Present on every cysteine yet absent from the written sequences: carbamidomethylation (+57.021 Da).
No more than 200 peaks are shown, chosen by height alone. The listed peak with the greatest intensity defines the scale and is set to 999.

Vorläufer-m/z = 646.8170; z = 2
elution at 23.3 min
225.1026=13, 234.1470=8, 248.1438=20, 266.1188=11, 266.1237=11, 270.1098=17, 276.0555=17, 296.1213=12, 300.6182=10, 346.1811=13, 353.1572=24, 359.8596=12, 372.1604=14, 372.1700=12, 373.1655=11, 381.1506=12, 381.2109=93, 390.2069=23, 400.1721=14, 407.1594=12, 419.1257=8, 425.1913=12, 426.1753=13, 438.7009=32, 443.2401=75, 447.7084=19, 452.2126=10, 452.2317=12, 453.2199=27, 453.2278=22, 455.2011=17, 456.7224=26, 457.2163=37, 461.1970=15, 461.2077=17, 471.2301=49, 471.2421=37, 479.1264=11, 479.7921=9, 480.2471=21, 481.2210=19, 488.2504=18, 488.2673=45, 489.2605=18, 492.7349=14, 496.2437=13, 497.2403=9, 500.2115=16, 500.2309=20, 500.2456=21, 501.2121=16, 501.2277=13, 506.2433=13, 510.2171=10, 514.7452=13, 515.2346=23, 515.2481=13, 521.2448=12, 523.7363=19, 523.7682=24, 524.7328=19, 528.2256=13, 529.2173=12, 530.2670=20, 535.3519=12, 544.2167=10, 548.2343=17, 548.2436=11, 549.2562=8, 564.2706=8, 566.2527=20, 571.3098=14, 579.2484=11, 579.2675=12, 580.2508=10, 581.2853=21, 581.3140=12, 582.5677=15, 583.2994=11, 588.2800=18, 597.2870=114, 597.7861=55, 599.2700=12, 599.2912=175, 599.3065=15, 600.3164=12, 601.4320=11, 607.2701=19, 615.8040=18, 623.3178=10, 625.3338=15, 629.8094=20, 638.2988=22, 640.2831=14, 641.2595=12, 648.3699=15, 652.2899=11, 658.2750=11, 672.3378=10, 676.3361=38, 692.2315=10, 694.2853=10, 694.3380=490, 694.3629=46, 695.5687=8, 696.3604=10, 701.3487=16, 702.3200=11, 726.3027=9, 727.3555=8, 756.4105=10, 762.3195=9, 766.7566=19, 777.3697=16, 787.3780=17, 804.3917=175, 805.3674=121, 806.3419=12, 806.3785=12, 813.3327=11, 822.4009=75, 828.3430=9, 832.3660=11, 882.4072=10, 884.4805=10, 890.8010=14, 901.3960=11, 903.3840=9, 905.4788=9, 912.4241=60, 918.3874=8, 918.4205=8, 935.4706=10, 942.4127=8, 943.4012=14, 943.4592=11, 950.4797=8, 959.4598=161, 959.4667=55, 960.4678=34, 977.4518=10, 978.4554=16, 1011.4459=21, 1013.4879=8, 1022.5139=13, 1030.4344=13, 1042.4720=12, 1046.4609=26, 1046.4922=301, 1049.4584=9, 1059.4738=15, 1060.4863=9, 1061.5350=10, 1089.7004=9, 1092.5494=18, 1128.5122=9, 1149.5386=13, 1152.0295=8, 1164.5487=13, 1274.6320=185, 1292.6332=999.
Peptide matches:
  VFSHQPTDFSK (confident)
Monoisotopic mass: 1291.6197 Da; Intensity explained: 62%; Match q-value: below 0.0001; Observed mass: 1291.619 Da; Stretches of unproven order: V1-F2, S10-K11
Interpreted peaks: 234.1470 y2 +SK; 381.2109 y3 +F; 496.2437 y4 +D; 597.2870 y5 +T; 694.3380 y6 +P; 822.4009 y7 +Q; 959.4598 y8 +H; 1046.4922 y9 +S; 471.2301 b4; 599.2912 b5 +Q; 696.3604 b6 +P; 912.4241 b8 +TD; 456.7224 b8^2; 1059.4738 b9 +F; 579.2675 y5-H2O; 676.3361 y6-H2O; 804.3917 y7-H2O; 805.3674 y7-NH3; 514.7452 y9-H2O^2; 515.2346 y9-NH3^2; 588.2800 y10-H2O^2; 453.2278 b4-H2O; 581.2853 b5-H2O; 447.7084 b8-H2O^2; 1042.4720 b9-NH3; 521.2448 b9-H2O^2; 1128.5122 b10-H2O; 443.2401 a4; 638.2988 precursor-NH3^2; 1292.6332 precursor; 266.1237 HQ internal; 353.1572 SHQ internal; 548.2343 PTDFS internal; 515.2481 y9-H2O^2 13C; 960.4678 y8 13C; 1060.4863 b9 13C

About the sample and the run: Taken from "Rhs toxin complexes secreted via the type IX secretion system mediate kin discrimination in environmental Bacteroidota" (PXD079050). Source species: Chryseobacterium nematophagum. Experimental condition: material: culture supernatant (secreted proteins); genotype: wild type; time: overnight culture; extract: TCA precipitation. The protease here was trypsin. Spectra from timsTOF HT.